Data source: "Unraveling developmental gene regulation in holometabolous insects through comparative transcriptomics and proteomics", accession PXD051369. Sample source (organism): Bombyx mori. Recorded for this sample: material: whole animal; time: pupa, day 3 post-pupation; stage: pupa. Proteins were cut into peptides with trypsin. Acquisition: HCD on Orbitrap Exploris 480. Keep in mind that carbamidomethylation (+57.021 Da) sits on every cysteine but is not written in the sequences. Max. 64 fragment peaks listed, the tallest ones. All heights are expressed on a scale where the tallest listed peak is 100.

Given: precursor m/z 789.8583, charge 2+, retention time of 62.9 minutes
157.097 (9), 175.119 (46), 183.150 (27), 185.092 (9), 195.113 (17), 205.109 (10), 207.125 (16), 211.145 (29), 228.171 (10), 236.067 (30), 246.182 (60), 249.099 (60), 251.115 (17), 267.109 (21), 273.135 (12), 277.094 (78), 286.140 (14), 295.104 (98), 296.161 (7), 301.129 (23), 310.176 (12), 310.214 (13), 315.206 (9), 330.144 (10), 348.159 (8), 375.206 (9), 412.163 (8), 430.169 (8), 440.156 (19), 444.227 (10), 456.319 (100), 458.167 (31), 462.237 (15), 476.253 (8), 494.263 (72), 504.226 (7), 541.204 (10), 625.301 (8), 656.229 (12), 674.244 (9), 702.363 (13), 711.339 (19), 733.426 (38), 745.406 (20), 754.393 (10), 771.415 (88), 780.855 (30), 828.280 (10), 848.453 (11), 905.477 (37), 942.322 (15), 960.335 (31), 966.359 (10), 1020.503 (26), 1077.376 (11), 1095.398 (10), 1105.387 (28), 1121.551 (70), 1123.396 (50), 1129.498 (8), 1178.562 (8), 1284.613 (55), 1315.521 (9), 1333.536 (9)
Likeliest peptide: not identified
Precursor neutral mass: 1577.702 Da